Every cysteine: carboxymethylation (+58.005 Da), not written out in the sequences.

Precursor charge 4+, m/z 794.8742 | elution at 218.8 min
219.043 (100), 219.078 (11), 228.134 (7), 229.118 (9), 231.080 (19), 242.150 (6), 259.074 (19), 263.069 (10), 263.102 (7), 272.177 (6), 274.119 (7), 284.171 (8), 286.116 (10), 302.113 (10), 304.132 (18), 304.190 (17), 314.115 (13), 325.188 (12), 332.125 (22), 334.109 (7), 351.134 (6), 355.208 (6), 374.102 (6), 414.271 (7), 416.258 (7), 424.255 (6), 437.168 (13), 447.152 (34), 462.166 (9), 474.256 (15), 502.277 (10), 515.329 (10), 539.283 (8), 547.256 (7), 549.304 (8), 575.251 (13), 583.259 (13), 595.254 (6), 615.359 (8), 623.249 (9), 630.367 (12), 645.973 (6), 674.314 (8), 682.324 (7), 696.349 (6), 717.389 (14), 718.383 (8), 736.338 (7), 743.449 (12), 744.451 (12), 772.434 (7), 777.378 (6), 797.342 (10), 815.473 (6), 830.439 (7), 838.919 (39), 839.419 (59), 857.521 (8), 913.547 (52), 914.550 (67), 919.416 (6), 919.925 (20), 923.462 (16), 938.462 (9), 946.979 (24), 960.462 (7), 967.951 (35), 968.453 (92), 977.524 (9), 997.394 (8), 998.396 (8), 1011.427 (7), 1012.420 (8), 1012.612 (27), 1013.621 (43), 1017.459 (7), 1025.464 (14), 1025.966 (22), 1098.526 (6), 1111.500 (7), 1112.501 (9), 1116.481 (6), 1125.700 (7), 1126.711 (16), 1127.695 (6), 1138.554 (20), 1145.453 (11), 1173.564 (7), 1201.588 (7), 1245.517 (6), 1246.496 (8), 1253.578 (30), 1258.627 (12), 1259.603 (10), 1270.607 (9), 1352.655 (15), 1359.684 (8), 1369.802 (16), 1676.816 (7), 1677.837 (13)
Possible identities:
  SSFDWLTGSSTDPLADHTGPSSDSLLFAHK (probable)
Modifications: none
Chemical formula: C140H206N36O49
Calculated monoisotopic mass: 3175.4734 Da
Error: -1.8 ppm
Intensity explained: 10%
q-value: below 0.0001
Organism: Callithrix jacchus
Neutral mass: 3175.468 Da
Order not shown by the fragments: S1-D4, T7-S9, S10-D12, P13-H17, G19-D23, S24-L25, H29-K30
Peak annotations: y18++ 946.979, b3-H2O 304.132, b4 437.168, y12 1258.627, y4 502.277, b5 623.249, y18-NH3++ 938.462, y5 615.359, y2 284.171, y13 1359.684, b6 736.338, y21++ 1098.526, a5 595.254, y3 355.208, y7 815.473
Probably co-isolated: CGIDPCPNLVDCFISRPTEK/3 at m/z 794.35, with b2 219.043, b3 332.125, b4 447.152, y4 474.256, y6 717.389, y9 1138.554, y10 1253.578, y11 1352.655

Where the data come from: Organisms in this study: Callithrix jacchus and Mus musculus. Recorded for this sample: health: normal; time: adult; extract: postsynaptic density fraction. The proteins were cleaved with trypsin. Fragmentation: HCD; instrument: Q Exactive HF-X.